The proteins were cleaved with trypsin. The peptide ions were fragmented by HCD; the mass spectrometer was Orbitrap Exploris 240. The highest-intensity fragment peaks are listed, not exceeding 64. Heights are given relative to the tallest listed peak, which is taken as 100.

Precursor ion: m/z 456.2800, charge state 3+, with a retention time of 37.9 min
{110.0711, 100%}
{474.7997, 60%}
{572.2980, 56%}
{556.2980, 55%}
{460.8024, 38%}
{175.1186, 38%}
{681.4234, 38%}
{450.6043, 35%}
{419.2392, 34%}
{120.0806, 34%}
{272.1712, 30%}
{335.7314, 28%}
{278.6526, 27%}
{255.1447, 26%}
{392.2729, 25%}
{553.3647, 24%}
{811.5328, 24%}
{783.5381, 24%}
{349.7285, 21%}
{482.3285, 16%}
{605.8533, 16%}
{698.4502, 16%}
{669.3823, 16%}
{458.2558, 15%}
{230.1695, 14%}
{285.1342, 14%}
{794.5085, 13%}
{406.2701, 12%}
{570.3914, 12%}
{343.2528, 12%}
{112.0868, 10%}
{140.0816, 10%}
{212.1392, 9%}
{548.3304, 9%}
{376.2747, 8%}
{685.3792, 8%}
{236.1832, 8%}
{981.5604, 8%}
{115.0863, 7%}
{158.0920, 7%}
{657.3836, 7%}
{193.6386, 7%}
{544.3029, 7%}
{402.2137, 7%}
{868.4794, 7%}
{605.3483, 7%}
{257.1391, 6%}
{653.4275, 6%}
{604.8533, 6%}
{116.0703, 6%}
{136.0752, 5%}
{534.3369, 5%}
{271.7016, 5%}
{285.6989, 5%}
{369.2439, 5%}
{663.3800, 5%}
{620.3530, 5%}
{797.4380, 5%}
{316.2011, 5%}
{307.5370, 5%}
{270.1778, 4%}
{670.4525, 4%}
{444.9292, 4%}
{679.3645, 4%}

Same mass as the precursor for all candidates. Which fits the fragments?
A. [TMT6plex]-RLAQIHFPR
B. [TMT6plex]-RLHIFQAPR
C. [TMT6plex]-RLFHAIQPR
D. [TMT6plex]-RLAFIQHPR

Answer A: [TMT6plex]-RLAQIHFPR. b and y ions matched in the spectrum: 18 for A, 6 for B, 6 for C and 9 for D.

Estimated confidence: 99%
Interpreted peaks: 110.07: imm(H) | 112.09: imm(R-NH3) | 120.08: imm(F) | 158.09: y1-NH3 | 175.12: y1 | 193.64: b1++ | 230.17: intact tag | 255.14: y2-NH3 | 257.14: HF-CO internal | 272.17: y2 | 278.65: y4++ | 285.13: HF internal | 285.70: b3++ | 349.73: b4++ | 402.21: y3-NH3 | 406.27: b5++ | 419.24: y3 | 450.60: p-NH3+++ | 474.80: b6++ | 482.33: b2-NH3 | 548.33: b7++ | 553.36: b3-NH3 | 556.30: y4 | 570.39: b3 | 669.38: y5 | 670.45: a4 | 681.42: b4-NH3 | 698.45: b4 | 783.54: a5 | 794.51: b5-NH3 | 797.44: y6 | 811.53: b5 | 868.48: y7 | 981.56: y8